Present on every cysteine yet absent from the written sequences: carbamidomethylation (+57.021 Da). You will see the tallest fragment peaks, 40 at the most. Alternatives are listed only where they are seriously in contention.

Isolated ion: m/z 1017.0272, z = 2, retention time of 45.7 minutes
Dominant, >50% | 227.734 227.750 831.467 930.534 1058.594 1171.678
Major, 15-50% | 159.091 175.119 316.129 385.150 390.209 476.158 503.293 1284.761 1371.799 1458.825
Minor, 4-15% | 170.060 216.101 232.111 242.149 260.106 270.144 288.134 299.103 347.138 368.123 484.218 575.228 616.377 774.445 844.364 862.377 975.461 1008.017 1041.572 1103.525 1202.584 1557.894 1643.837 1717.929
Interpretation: WECVSSILQVGGTIIGSAR (firm)
PTMs: only the fixed ones; Chemical formula: C88H145N25O28S; Monoisotopic mass: 2032.0412 Da; Share of listed intensity explained: 73%; Bond coverage: 14 of 18; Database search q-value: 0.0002; Observed mass: 2032.040 Da
Interpreted peaks:
159.091  imm(W)
175.119  y1+
232.111  int CV-CO
242.149  int LQ
260.106  int CV
288.134  a2+
316.129  b2+
347.138  int CVS
390.209  y4+
476.158  b3+
503.293  y5+
575.228  b4+
616.377  y6+
774.445  y8+
831.467  y9+
844.364  b7-H2O+
862.377  b7+
930.534  y10+
975.461  b8+
1008.017  precursor-H2O++
1041.572  y11-NH3+
1058.594  y11+
1103.525  b9+
1171.678  y12+
1202.584  b10+
1284.761  y13+
1371.799  y14+
1458.825  y15+
1557.894  y16+
1643.837  b15+
1717.929  y17+

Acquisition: Enzymatic digestion was performed using trypsin. Fragment ions were generated by HCD.